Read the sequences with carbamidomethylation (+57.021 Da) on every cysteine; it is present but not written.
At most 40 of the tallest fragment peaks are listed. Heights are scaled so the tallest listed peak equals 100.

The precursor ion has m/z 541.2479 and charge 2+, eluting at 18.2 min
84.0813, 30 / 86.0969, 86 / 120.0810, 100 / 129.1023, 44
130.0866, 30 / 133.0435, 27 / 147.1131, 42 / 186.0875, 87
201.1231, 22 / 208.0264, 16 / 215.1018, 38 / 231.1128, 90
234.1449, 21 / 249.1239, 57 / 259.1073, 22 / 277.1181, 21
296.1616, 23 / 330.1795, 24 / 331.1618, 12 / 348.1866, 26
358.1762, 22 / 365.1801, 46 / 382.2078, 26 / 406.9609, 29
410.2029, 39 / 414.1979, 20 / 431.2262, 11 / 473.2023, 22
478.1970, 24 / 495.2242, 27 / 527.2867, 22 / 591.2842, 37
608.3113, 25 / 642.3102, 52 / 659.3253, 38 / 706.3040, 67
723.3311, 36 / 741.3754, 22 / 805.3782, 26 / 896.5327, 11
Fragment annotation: nothing assigned
Sequence: no reliable match
Observed mass: 1080.481 Da

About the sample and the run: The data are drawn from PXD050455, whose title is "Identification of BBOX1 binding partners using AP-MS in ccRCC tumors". Sampled organism(s): Homo sapiens. The study tests whether BBOX1, a carnitine-synthesis hydroxylase that is underexpressed in clear cell renal cell carcinoma, acts as a tumor suppressor. HA-tag immunoprecipitation followed by mass spectrometry was run on xenograft tumors grown from ccRCC cells with or without BBOX1 expression, to find BBOX1 binding partners. The sample: material: cell-derived xenograft tumor; extract: HA-agarose immunoprecipitate, tryptic digest. The proteins underwent trypsin digestion. Instrument = Q Exactive HF; fragmentation = HCD.